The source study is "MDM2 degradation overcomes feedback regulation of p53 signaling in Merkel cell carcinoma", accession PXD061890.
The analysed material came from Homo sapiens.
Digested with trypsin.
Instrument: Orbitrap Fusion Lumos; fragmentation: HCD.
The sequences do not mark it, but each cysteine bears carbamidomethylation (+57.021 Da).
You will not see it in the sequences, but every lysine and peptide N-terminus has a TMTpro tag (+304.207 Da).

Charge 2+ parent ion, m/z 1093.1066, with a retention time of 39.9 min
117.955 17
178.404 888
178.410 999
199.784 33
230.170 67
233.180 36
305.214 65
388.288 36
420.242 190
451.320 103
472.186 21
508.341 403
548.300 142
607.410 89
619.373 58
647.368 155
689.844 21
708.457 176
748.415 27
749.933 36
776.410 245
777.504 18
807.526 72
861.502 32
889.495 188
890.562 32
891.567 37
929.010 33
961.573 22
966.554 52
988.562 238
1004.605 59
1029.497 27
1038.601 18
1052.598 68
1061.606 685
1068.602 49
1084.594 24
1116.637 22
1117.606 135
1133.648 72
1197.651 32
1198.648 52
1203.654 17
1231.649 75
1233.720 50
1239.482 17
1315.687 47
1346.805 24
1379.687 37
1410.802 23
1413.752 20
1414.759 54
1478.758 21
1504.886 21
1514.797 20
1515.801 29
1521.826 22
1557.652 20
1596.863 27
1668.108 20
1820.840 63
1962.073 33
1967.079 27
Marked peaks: 451.320 [y1], 508.341 [y2], 607.410 [y3], 708.457 [y4], 807.526 [y5], 1068.602 [y7], 1197.651 [y8], 420.242 [b1], 548.300 [b2], 647.368 [b3], 776.410 [b4], 889.495 [b5], 988.562 [b6], 1117.606 [b7], 1231.649 [b8], 890.562 [y6-CH4SO], 1004.605 [y7-CH4SO], 1133.648 [y8-CH4SO], 1521.826 [y11-NH3], 1413.752 [b10-CH4SO], 1514.797 [b11-CH4SO], 619.373 [a3], 748.415 [a4], 861.502 [a5], 1203.654 [a8], 1084.594 [precursor-NH3(2+)], 305.214 [intact tag], 1515.801 [b11-CH4SO isotope]
Plausible peptides: {"DQVELVENM[Oxidation]VTVGK": 0.99}
Theoretical neutral mass: 2184.1957 Da; Backbone bonds with an ion: 13 of 13; Precursor neutral mass: 2184.199 Da; Residues the ladder does not order: none